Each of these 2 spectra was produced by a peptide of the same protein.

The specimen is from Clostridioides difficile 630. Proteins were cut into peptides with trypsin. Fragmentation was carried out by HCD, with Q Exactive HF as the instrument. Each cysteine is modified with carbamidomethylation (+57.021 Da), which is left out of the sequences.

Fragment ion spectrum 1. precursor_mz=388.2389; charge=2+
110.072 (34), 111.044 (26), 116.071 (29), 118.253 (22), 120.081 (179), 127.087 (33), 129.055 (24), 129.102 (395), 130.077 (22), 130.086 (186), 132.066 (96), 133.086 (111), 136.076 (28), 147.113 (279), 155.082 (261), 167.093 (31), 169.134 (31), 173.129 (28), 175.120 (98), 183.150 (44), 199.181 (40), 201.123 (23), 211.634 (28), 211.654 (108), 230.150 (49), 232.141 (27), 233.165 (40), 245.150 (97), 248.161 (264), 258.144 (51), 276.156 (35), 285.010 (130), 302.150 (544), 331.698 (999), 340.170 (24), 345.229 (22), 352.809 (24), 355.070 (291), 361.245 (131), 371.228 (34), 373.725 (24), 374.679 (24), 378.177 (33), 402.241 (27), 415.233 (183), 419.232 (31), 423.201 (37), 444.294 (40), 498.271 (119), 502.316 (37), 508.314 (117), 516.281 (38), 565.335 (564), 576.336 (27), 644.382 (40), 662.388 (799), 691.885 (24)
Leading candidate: IPGFITK
Probability correct: 99%
Alternatives: -
Interpreted peaks:
mz,ion
147.11,y1
248.16,y2
361.25,y3
508.31,y4
565.34,y5
662.39,y6
331.70,y6^2+
415.23,b4
129.10,y1-H2O
130.09,y1-NH3
230.15,y2-H2O
644.38,y6-H2O
183.15,a2
127.09,internal-PG-CO
155.08,internal-PG
302.15,internal-PGF
419.23,internal-GFIT
516.28,internal-PGFIT
120.08,imm. F

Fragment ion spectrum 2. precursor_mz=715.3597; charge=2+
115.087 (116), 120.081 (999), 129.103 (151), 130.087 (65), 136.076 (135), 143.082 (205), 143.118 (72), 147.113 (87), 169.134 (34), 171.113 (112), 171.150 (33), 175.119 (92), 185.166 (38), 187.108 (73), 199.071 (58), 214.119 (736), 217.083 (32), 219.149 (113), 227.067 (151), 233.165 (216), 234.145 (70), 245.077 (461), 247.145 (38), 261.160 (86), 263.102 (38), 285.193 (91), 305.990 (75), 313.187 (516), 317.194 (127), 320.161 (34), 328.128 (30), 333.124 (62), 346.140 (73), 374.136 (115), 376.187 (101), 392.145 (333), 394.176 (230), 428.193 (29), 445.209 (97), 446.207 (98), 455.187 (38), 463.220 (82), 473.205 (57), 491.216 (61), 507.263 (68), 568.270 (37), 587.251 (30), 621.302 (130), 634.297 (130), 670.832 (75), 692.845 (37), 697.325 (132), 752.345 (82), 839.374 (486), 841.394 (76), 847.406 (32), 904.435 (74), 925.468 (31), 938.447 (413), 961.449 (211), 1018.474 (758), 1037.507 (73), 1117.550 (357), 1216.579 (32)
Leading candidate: (carb)-VAVVGGGNVAMDAAR
Probability correct: 90%
Alternatives: -
Interpreted peaks:
mz,ion
175.12,y1
317.19,y3
634.30,y6
847.41,y8
904.44,y9
961.45,y10
1018.47,y11
1117.55,y12
143.08,b1
214.12,b2
313.19,b3
115.09,a1
285.19,a3

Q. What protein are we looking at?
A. Glutamate synthase (aspB1, Q18C58).

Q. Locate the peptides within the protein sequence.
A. IPGFITK (59-65), VAVVGGGNVAMDAAR (283-297).

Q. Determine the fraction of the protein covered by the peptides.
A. They cover 5% of the protein, 22 of its 464 residues.